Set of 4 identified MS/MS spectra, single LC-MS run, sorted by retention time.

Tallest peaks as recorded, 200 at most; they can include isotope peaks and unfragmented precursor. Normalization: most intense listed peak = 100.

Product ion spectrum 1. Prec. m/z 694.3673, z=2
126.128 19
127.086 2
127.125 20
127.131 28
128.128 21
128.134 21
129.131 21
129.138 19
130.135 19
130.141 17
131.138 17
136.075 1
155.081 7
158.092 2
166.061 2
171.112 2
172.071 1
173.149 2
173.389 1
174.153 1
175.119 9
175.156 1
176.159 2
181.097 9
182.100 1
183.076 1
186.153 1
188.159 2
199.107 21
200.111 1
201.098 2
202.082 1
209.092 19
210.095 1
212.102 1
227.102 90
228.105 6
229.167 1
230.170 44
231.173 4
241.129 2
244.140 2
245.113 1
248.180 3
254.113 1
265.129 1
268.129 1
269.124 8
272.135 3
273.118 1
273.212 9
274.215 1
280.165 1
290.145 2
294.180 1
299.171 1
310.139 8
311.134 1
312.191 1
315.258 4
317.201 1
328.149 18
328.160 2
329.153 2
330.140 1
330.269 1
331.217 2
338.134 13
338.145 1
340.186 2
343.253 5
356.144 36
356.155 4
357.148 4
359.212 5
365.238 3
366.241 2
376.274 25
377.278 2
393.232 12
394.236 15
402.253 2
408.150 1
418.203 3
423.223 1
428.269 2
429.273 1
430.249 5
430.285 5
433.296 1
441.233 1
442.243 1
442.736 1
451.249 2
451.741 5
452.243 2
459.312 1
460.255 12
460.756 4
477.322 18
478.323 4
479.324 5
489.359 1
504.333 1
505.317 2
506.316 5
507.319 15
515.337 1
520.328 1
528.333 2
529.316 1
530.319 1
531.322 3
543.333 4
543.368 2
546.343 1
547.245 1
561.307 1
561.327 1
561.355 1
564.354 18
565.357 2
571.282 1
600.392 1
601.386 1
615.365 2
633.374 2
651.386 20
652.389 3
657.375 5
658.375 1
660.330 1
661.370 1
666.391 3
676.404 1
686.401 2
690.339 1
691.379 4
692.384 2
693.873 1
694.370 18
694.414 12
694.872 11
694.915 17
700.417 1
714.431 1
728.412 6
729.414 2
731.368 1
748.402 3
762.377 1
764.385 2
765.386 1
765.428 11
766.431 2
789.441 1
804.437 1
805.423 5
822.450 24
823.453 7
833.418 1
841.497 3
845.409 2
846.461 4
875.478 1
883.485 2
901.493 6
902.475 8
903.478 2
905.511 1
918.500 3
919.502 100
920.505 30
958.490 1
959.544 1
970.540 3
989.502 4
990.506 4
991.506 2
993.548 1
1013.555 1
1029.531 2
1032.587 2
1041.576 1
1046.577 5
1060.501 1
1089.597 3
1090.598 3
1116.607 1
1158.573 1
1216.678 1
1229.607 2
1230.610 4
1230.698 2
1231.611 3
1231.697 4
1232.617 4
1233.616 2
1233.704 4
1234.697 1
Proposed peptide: (tmt)-EAINALEAGDR
How sure: very likely, 90%
Competing matches: none
Mods: a TMT 6/10/11-plex tag on the N-terminus
Precursor neutral mass: 1386.720 Da
Order not fixed by the main ion series: none
Fragment ions:
mz,ion
175.12,y1
290.15,y2
418.20,y4
547.25,y5
660.33,y6
731.37,y7
845.41,y8
958.49,y9
1029.53,y10
359.21,b1
430.25,b2
543.33,b3
657.38,b4
728.41,b5
841.50,b6
970.54,b7
1041.58,b8
158.09,y1-NH3
272.14,y2-H2O
273.12,y2-NH3
329.15,y3-H2O
330.14,y3-NH3
331.22,a1
402.25,a2
515.34,a3
700.42,a5
694.37,precursor^2
230.17,cleaved tag
126.13,reporter
127.13,reporter
127.13,reporter
128.13,reporter
128.13,reporter
129.13,reporter
129.14,reporter
130.14,reporter
130.14,reporter
131.14,reporter
231.17,cleaved tag iso1
658.38,b4 iso1
694.87,precursor^2 iso1
729.41,b5 iso1

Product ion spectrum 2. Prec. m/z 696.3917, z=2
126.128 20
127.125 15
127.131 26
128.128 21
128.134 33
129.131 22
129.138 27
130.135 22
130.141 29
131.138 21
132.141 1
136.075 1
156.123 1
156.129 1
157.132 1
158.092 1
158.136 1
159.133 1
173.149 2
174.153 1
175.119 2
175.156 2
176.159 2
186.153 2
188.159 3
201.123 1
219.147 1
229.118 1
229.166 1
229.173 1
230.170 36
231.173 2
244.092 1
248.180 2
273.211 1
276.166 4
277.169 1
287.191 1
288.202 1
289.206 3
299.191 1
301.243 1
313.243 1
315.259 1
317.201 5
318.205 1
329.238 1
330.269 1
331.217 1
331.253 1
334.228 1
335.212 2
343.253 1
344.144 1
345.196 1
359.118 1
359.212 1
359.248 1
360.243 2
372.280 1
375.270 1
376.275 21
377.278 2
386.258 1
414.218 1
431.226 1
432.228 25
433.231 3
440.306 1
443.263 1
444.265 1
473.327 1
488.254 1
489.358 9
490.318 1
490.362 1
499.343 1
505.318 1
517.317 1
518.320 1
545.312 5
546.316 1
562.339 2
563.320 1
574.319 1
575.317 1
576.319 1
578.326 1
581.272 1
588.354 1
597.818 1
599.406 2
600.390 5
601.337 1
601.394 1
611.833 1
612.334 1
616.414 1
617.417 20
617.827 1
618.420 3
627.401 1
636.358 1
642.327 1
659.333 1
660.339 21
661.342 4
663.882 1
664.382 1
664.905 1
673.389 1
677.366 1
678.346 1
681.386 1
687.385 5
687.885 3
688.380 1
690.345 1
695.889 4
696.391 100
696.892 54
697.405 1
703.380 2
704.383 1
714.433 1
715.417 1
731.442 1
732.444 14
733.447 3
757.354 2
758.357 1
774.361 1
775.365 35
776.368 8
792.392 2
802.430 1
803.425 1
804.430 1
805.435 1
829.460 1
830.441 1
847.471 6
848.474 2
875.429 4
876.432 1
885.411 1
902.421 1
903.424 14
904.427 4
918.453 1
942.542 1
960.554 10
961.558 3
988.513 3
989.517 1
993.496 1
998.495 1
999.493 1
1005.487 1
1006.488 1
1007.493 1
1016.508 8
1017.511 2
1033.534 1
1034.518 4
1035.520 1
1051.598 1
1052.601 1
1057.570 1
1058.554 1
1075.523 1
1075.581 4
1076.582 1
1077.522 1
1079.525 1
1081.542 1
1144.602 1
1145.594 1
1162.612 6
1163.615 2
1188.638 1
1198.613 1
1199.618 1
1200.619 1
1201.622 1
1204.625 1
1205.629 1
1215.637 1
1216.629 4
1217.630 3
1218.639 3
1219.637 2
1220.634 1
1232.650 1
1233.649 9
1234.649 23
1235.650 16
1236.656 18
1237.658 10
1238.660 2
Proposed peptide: (tmt)-SDLDDQLK(tmt)
How sure: near certain, 99%
Competing matches: none
Mods: a TMT 6/10/11-plex tag on the N-terminus and a TMT 6/10/11-plex tag on K8
Precursor neutral mass: 1390.769 Da
Order not fixed by the main ion series: none
Fragment ions:
mz,ion
376.28,y1
489.36,y2
617.42,y3
732.44,y4
847.47,y5
960.55,y6
1075.58,y7
317.20,b1
432.23,b2
545.31,b3
660.34,b4
775.37,b5
903.42,b6
1016.51,b7
359.25,y1-NH3
599.41,y3-H2O
600.39,y3-NH3
714.43,y4-H2O
715.42,y4-NH3
829.46,y5-H2O
830.44,y5-NH3
942.54,y6-H2O
1057.57,y7-H2O
1058.55,y7-NH3
414.22,b2-H2O
642.33,b4-H2O
757.35,b5-H2O
885.41,b6-H2O
998.50,b7-H2O
289.21,a1
517.32,a3
875.43,a6
988.51,a7
687.39,precursor-H2O^2
696.39,precursor^2
201.12,internal-DL-CO
229.12,internal-DL
244.09,internal-DQ
344.14,internal-DLD
359.12,internal-DDQ
230.17,cleaved tag
126.13,reporter
127.13,reporter
127.13,reporter
128.13,reporter
128.13,reporter
129.13,reporter
129.14,reporter
130.14,reporter
130.14,reporter
131.14,reporter
132.14,reporter iso1
231.17,cleaved tag iso1
318.21,b1 iso1
377.28,y1 iso1
433.23,b2 iso1
490.36,y2 iso1
518.32,a3 iso1
546.32,b3 iso1
601.39,y3-NH3 iso1
618.42,y3 iso1
661.34,b4 iso1
687.89,precursor-H2O^2 iso1
688.38,precursor-H2O^2 iso2
696.89,precursor^2 iso1
733.45,y4 iso1
758.36,b5-H2O iso1
776.37,b5 iso1
848.47,y5 iso1
876.43,a6 iso1
904.43,b6 iso1
961.56,y6 iso1
989.52,a7 iso1
999.49,b7-H2O iso1
1017.51,b7 iso1
1076.58,y7 iso1

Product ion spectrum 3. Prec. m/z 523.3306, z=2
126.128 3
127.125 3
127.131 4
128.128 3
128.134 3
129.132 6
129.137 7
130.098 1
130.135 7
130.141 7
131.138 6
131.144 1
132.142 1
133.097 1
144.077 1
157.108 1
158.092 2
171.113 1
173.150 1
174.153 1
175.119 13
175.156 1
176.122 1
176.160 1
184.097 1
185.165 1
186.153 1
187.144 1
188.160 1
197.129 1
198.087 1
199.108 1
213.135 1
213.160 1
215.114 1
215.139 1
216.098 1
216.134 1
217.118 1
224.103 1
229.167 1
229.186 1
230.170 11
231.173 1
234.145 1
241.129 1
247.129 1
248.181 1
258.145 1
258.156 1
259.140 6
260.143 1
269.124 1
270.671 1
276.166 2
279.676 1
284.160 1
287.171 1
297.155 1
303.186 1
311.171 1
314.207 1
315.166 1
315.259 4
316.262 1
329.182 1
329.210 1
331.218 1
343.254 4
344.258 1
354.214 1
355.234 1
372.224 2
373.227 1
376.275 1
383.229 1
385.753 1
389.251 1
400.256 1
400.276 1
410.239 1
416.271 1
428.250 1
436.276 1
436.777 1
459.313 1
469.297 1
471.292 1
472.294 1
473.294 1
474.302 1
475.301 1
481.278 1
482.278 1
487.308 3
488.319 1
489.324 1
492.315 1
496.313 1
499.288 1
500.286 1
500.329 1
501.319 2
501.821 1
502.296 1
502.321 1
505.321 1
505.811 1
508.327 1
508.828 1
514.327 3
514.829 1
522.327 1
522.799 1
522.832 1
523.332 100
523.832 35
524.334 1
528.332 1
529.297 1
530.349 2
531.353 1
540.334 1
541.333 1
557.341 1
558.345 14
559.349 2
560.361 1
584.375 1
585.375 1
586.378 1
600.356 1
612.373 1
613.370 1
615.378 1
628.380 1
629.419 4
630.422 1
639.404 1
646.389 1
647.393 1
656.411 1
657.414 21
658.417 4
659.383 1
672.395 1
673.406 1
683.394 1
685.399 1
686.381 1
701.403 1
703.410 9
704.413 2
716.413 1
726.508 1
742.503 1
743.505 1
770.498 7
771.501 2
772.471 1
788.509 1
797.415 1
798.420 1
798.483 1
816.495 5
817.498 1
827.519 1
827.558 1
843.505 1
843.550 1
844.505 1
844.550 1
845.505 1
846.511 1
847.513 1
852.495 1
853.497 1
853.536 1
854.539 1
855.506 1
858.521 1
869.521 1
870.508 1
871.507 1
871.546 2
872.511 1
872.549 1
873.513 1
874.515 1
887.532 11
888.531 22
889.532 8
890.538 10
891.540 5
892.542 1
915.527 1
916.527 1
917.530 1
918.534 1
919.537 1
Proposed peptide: (tmt)-LGSAVITR
How sure: near certain, 99%
Competing matches: none
Mods: a TMT 6/10/11-plex tag on the N-terminus
Precursor neutral mass: 1044.647 Da
Order not fixed by the main ion series: none
Fragment ions:
mz,ion
175.12,y1
276.17,y2
389.25,y3
488.32,y4
646.39,y6
703.41,y7
343.25,b1
400.28,b2
487.31,b3
558.35,b4
657.41,b5
770.50,b6
871.55,b7
157.11,y1-H2O
158.09,y1-NH3
258.16,y2-H2O
259.14,y2-NH3
372.22,y3-NH3
471.29,y4-NH3
628.38,y6-H2O
685.40,y7-H2O
686.38,y7-NH3
469.30,b3-H2O
540.33,b4-H2O
639.40,b5-H2O
853.54,b7-H2O
315.26,a1
459.31,a3
530.35,a4
629.42,a5
742.50,a6
843.55,a7
514.33,precursor-H2O^2
523.33,precursor^2
171.11,internal-AV
185.17,internal-VI-CO
187.14,internal-IT-CO
197.13,internal-IT-H2O
198.09,internal-GSA-H2O
213.16,internal-VI
215.14,internal-IT
216.10,internal-GSA
258.15,internal-SAV
314.21,internal-VIT
315.17,internal-GSAV
230.17,cleaved tag
126.13,reporter
127.13,reporter
127.13,reporter
128.13,reporter
128.13,reporter
129.13,reporter
129.14,reporter
130.14,reporter
130.14,reporter
131.14,reporter
131.14,reporter
132.14,reporter iso1
176.12,y1 iso1
231.17,cleaved tag iso1
260.14,y2-NH3 iso1
316.26,a1 iso1
344.26,b1 iso1
373.23,y3-NH3 iso1
489.32,y4 iso1
514.83,precursor-H2O^2 iso1
523.83,precursor^2 iso1
524.33,precursor^2 iso2
531.35,a4 iso1
541.33,b4-H2O iso1
559.35,b4 iso1
630.42,a5 iso1
647.39,y6 iso1
658.42,b5 iso1
704.41,y7 iso1
743.51,a6 iso1
771.50,b6 iso1
844.55,a7 iso1
854.54,b7-H2O iso1
872.55,b7 iso1

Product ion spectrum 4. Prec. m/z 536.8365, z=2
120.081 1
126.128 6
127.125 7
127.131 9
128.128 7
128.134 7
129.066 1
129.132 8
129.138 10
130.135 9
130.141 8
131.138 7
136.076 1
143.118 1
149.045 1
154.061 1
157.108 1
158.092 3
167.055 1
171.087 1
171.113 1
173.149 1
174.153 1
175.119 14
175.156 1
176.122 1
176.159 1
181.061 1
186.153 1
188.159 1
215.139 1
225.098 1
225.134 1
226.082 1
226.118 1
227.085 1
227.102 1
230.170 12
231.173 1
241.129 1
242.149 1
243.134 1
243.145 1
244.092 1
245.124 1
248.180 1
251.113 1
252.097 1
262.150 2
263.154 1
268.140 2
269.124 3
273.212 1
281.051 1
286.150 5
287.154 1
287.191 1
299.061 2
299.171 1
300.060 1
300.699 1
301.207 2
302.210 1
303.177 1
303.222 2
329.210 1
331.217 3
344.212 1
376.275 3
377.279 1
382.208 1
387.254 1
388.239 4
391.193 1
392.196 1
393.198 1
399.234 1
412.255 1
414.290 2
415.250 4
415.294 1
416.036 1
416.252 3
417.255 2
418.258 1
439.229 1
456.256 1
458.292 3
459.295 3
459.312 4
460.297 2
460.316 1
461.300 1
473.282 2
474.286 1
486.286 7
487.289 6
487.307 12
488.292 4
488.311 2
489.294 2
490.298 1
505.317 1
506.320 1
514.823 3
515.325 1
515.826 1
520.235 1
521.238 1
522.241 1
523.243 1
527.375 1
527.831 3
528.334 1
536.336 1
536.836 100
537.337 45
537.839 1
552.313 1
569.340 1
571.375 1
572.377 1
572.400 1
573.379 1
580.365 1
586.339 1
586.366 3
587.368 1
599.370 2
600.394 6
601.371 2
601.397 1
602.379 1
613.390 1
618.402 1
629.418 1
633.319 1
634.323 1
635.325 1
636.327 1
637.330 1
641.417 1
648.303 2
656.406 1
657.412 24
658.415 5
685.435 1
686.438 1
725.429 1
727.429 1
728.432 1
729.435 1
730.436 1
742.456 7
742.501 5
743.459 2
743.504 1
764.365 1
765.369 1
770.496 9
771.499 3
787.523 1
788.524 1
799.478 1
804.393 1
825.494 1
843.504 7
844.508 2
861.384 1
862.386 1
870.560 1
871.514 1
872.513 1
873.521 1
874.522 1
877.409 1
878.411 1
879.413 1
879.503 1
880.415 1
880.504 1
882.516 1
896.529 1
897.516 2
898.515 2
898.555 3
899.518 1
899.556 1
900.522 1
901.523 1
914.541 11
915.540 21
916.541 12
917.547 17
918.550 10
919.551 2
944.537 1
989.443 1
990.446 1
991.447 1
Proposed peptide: (tmt)-TGVLGLQR
How sure: near certain, 99%
Competing matches: none
Mods: a TMT 6/10/11-plex tag on the N-terminus
Precursor neutral mass: 1071.658 Da
Order not fixed by the main ion series: none
Fragment ions:
mz,ion
175.12,y1
303.18,y2
473.28,y4
586.37,y5
685.44,y6
742.46,y7
331.22,b1
388.24,b2
487.31,b3
600.39,b4
657.41,b5
770.50,b6
898.56,b7
157.11,y1-H2O
158.09,y1-NH3
286.15,y2-NH3
399.23,y3-NH3
456.26,y4-NH3
569.34,y5-NH3
725.43,y7-NH3
303.22,a1
459.31,a3
572.40,a4
629.42,a5
742.50,a6
870.56,a7
527.83,precursor-H2O^2
536.84,precursor^2
143.12,internal-LG-CO
171.11,internal-LG
242.15,internal-LQ
299.17,internal-GLQ
412.26,internal-LGLQ
230.17,cleaved tag
126.13,reporter
127.13,reporter
127.13,reporter
128.13,reporter
128.13,reporter
129.13,reporter
129.14,reporter
130.14,reporter
130.14,reporter
131.14,reporter
176.12,y1 iso1
231.17,cleaved tag iso1
287.15,y2-NH3 iso1
460.32,a3 iso1
474.29,y4 iso1
488.31,b3 iso1
528.33,precursor-H2O^2 iso1
537.34,precursor^2 iso1
537.84,precursor^2 iso2
587.37,y5 iso1
601.40,b4 iso1
658.42,b5 iso1
686.44,y6 iso1
743.46,y7 iso1
743.50,a6 iso1
771.50,b6 iso1
899.56,b7 iso1

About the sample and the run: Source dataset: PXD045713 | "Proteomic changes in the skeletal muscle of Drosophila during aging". Taxon: Drosophila melanogaster. The sample: run type: fraction series; strain: w1118; material: thorax (skeletal muscle), male; mixed conditions: age 1 week and 8 weeks; fraction: 2. Digestion: trypsin. Spectra from Orbitrap Fusion, fragmentation method HCD.